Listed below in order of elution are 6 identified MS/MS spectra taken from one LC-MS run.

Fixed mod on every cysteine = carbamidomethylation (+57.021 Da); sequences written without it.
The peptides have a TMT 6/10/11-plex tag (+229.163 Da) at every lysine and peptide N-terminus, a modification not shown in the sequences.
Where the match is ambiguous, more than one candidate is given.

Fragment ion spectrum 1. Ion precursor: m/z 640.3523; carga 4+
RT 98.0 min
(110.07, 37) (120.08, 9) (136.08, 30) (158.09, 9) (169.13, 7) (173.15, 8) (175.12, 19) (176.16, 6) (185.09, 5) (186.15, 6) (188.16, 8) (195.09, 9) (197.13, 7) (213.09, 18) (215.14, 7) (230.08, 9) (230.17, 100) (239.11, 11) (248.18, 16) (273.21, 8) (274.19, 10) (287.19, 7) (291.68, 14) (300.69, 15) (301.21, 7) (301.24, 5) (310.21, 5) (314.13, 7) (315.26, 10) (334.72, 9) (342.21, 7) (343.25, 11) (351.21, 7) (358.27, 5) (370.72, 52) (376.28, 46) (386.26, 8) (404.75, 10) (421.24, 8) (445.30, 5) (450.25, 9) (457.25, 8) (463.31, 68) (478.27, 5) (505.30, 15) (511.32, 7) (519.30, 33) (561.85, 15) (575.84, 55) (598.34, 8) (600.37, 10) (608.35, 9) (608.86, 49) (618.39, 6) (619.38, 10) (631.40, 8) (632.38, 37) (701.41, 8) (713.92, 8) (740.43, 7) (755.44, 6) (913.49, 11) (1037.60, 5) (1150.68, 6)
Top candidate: AARPDTPVIIYM[+15.9949]APDTHSK at M+1, probability 99%
Molecular formula: C108[13C]8H187N27[15N]2O33S; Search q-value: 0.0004; Order taken from the database: A2-D5, P7-V8, M12-A13, P14-D15
Annotated peaks: 376.28 y1, 463.31 y2, 600.37 y3, 300.69 y3²⁺, 701.41 y4, 351.21 y4²⁺, 913.49 y6, 457.25 y6²⁺, 301.21 b1, 740.43 b5, 370.72 b5²⁺, 421.24 b6²⁺, 1037.60 b8, 519.30 b8²⁺, 1150.68 b9, 575.84 b9²⁺, 632.38 b10²⁺, 713.92 b11²⁺, 358.27 y1-H2O, 445.30 y2-H2O, 291.68 y3-H2O²⁺, 342.21 y4-H2O²⁺, 511.32 b3-NH3, 273.21 a1, 169.13 internal PV-CO, 185.09 internal PD-CO, 197.13 internal PV, 213.09 internal PD, 239.11 internal TH, 310.21 internal PVI, 314.13 internal PDT, 110.07 imm. H, 136.08 imm. Y, 230.17 whole tag

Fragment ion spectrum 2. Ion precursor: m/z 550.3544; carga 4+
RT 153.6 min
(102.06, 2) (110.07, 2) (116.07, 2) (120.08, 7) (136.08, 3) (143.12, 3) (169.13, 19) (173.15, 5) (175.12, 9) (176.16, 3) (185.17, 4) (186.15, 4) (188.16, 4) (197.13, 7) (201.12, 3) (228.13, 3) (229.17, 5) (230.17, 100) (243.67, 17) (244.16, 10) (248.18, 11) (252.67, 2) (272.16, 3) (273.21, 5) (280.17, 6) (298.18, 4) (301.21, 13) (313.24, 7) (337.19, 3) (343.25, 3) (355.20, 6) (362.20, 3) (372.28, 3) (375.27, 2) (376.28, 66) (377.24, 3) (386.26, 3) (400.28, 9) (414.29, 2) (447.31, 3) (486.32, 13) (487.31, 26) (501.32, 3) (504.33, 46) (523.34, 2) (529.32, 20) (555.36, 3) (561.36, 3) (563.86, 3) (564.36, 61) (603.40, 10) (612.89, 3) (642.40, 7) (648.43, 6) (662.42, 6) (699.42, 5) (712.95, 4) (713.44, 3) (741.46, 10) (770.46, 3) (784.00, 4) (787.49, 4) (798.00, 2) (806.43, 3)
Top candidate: AVELGAKPVTGLVQK at M+1, probability 99%
Molecular formula: C92[13C]12H180N21[15N]3O26; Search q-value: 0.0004; Order taken from the database: none
Annotated peaks: 376.28 y1, 504.33 y2, 252.67 y2²⁺, 603.40 y3, 301.21 b1, 400.28 b2, 529.32 b3, 642.40 b4, 699.42 b5, 770.46 b6, 564.36 b7²⁺, 612.89 b8²⁺, 662.42 b9²⁺, 712.95 b10²⁺, 741.46 b11²⁺, 798.00 b12²⁺, 486.32 y2-H2O, 244.16 y2-NH3²⁺, 555.36 b7-H2O²⁺, 273.21 a1, 372.28 a2, 501.32 a3, 169.13 internal PV-CO, 197.13 internal PV, 201.12 internal VT, 228.13 internal VQ, 272.16 internal TGL, 280.17 internal PVT-H2O, 298.18 internal PVT, 355.20 internal PVTG, 102.06 imm. E, 230.17 whole tag

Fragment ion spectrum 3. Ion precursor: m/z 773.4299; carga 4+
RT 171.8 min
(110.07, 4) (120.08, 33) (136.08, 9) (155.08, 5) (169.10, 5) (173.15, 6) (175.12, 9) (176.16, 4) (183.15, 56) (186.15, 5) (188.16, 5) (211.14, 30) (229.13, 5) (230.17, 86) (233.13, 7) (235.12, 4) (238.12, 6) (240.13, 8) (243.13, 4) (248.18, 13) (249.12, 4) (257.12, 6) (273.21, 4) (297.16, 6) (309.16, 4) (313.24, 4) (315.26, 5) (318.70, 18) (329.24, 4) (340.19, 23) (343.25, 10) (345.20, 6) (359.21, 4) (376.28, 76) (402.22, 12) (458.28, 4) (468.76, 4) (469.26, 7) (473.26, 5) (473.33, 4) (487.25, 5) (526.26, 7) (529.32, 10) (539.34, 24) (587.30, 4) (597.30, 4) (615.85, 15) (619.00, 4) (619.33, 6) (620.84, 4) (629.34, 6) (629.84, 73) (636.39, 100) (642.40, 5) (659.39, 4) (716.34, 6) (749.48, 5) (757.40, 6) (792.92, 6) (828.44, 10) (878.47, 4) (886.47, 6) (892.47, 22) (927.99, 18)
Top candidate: GDAGGEGGAKPGTAAQAPIEFLPYK at M+1, probability 99%
Molecular formula: C131[13C]12H224N31[15N]3O41; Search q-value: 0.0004; Order taken from the database: G1-D2, G7-K10, P11-T13, P18-F21
Annotated peaks: 376.28 y1, 539.34 y2, 636.39 y3, 318.70 y3²⁺, 749.48 y4, 402.22 b2, 473.26 b3, 587.30 b5, 716.34 b6, 629.84 b10²⁺, 757.40 b13²⁺, 792.92 b14²⁺, 828.44 b15²⁺, 892.47 b16²⁺, 927.99 b17²⁺, 620.84 b10-H2O²⁺, 155.08 internal PG, 169.10 internal AP, 183.15 internal PI-CO, 211.14 internal PI, 243.13 internal IE, 297.16 internal QAP, 340.19 internal PIE, 487.25 internal PIEF, 526.26 internal PGTAAQ, 120.08 imm. F, 136.08 imm. Y, 230.17 whole tag

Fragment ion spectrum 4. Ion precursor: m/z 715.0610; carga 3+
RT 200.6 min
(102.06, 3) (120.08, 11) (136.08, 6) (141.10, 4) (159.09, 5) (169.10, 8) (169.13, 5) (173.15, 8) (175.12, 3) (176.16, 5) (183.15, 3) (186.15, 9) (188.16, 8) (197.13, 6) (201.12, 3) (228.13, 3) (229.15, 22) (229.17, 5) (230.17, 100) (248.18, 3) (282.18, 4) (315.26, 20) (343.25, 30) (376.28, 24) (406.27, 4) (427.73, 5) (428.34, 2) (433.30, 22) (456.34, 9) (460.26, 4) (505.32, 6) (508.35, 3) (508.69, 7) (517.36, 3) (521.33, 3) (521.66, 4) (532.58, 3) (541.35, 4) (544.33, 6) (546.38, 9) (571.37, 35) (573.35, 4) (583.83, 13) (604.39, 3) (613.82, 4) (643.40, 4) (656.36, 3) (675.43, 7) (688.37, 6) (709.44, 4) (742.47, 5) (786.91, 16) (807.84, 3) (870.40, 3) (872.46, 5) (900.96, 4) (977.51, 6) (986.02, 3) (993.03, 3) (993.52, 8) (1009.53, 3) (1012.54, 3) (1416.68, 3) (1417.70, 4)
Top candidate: LLDYGGEVQLEEIGK, carrying a sodium ion in place of a proton (+21.982 Da) at an undetermined site, probability 90%
Annotated peaks: 376.28 y1, 433.30 y2, 546.38 y3, 675.43 y4, 583.83 y8²⁺, 786.91 y12²⁺, 900.96 y14²⁺, 343.25 b1, 456.34 b2, 571.37 b3, 977.51 b7, 315.26 a1, 428.34 a2, 102.06 imm. E, 136.08 imm. Y, 230.17 whole tag

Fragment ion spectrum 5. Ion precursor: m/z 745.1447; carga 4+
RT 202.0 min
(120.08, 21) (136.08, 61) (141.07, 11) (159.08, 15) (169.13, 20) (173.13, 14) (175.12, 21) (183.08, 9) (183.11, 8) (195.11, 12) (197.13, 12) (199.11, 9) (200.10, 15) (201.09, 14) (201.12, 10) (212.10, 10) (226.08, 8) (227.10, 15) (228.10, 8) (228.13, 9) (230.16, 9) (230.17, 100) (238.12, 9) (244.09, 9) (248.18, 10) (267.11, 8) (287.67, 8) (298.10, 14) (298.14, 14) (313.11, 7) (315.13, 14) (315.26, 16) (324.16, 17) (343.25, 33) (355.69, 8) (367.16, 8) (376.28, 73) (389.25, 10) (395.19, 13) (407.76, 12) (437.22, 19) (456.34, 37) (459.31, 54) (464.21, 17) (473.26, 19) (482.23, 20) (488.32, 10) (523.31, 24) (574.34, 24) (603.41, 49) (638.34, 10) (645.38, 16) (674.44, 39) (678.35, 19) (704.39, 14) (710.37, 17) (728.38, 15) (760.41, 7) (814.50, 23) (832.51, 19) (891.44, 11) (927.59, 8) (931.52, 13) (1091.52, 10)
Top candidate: ILFAASLGDGTPPEASPVAQDADM[+15.9949]K at M+2, probability 90%
Molecular formula: C125[13C]8H213N29[15N]2O43S; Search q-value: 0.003; Order taken from the database: A5-S6, L7-A22
Annotated peaks: 376.28 y1, 523.31 y2, 638.34 y3, 343.25 b1, 456.34 b2, 603.41 b3, 674.44 b4, 832.51 b6, 459.31 y2-CH4SO, 574.34 y3-CH4SO, 645.38 y4-CH4SO, 760.41 y5-CH4SO, 814.50 b6-H2O, 927.59 b7-H2O, 315.26 a1, 298.14 internal PEA, 315.13 internal AQD, 324.16 internal PPE, 395.19 internal PPEA, 482.23 internal PPEAS, 120.08 imm. F, 230.17 whole tag

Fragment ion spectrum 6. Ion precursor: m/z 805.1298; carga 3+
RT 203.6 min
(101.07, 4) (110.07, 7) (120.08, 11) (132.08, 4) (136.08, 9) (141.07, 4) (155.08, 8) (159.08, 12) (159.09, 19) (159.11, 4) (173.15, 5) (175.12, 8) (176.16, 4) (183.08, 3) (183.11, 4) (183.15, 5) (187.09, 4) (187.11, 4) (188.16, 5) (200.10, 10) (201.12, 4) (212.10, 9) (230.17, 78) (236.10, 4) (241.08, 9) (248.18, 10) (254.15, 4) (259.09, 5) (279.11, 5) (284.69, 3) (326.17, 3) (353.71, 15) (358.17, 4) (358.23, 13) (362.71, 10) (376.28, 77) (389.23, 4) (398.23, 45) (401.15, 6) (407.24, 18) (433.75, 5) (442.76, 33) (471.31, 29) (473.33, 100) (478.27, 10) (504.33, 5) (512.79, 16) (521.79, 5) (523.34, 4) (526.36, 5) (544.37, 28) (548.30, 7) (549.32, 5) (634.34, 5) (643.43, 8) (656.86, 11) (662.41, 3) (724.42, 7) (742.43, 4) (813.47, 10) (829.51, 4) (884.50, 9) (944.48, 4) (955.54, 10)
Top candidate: QLPSSAAASAQAISAWVAPK at M+1, probability 99%
Molecular formula: C103[13C]8H180N26[15N]2O31; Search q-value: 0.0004; Order taken from the database: P3-S5, S9-A15
Annotated peaks: 376.28 y1, 473.33 y2, 544.37 y3, 643.43 y4, 829.51 y5, 358.23 b1, 471.31 b2, 742.43 b5, 813.47 b6, 884.50 b7, 955.54 b8, 526.36 y3-H2O, 724.42 b5-H2O, 141.07 internal SA-H2O, 159.08 internal SA, 183.11 internal IS-H2O, 200.10 internal AQ, 201.12 internal IS, 358.17 internal ASAQ, 101.07 imm. Q, 159.09 imm. W, 230.17 whole tag

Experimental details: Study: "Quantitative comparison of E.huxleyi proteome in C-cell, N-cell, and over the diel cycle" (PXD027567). Taxon: Emiliania huxleyi. Protein cleavage by trypsin. Setup: Q Exactive HF, HCD.